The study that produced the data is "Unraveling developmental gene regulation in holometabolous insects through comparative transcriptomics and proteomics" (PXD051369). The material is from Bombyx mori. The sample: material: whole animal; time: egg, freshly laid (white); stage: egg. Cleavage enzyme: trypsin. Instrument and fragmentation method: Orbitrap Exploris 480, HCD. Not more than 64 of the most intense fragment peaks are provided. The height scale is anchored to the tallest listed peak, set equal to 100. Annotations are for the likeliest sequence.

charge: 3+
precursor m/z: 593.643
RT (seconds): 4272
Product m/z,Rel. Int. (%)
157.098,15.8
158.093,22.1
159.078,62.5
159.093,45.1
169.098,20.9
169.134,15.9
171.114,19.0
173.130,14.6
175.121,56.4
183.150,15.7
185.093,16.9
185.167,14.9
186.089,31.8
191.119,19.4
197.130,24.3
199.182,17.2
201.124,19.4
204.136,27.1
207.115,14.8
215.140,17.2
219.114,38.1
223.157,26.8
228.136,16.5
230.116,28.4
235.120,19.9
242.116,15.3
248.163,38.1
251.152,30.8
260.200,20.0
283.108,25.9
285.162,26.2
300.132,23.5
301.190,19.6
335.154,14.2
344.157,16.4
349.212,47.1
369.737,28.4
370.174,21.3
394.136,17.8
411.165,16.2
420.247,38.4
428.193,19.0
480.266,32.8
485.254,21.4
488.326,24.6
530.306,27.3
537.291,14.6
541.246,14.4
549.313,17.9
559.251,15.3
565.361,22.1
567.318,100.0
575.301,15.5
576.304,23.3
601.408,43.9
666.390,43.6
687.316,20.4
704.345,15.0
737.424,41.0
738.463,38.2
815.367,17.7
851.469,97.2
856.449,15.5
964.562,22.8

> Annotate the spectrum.
248.163 (y2), 349.212 (y3), 420.247 (y4), 567.318 (y5), 666.390 (y6), 737.424 (y7), 851.469 (y8), 964.562 (y9), 159.078 (b2), 559.251 (b6), 687.316 (b7), 815.367 (b8), 549.313 (y5-18), 242.116 (b3-18), 370.174 (b4-18), 541.246 (b6-18), 300.132 (int QGN), 428.193 (int QGNQ)

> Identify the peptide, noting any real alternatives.
SATQGNQQINAVFATTK
How sure: secure, 99%

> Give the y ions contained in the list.
y2, y3, y4, y5, y6, y7, y8 and y9.